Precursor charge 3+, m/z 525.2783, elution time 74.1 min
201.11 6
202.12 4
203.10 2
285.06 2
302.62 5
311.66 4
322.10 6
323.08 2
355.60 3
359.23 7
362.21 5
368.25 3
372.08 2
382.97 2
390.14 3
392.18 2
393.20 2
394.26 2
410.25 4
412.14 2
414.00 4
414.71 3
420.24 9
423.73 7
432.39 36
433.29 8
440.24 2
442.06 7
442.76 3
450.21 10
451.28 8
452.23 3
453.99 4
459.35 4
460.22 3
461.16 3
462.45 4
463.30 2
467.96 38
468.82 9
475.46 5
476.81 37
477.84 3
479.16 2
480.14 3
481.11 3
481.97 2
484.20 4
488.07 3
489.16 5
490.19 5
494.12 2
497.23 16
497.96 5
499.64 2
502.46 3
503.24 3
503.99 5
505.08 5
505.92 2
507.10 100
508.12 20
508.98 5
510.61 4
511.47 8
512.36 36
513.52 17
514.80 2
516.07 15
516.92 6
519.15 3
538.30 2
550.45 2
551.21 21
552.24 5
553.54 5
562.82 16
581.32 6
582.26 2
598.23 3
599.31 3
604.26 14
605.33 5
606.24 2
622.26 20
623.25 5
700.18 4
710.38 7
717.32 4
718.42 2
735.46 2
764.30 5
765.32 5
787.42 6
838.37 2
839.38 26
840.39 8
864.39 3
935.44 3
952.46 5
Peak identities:
ion	m/z
y5++	311.66
y2	322.10
b4++	420.24
y7++	432.39
y3	450.21
b5-H2O++	467.96
b5++	476.81
y8++	497.23
b6++	512.36
y4	551.21
y4 13C	552.24
b7++	562.82
b2	581.32
b2 13C	582.26
y5-H2O	604.26
y5-H2O 13C	605.33
y5	622.26
y5 13C	623.25
b3	710.38
b4	839.38
b4 13C	840.39
y7	864.39
b5	952.46
Sequence: [TMTpro]-YLEEIATQM[Oxidation]R
ID confidence: near certain
Mods: a TMTpro tag on the N-terminus and oxidation on M9 | Bonds covered: 7 of 9 | Protein: ATP-dependent 6-phosphofructokinase, platelet type (PFKP, Q01813) | Protein positions: 487-496 | Taxon: Homo sapiens | Neutral mass: 1572.813 Da

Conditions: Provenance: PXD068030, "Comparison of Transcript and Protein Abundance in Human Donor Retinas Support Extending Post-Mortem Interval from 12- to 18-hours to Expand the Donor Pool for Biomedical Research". The material is from Homo sapiens. The sample: material: retina (macular punch inferior to fovea); mixed in multiplex: post-mortem interval 12 h and 18 h, 7 donors; fraction: high pH fraction 25% acetonitrile. Protein cleavage by trypsin. Acquisition: CID on Orbitrap Eclipse. Low-resolution MS/MS; allow 0.5 m/z on fragment masses.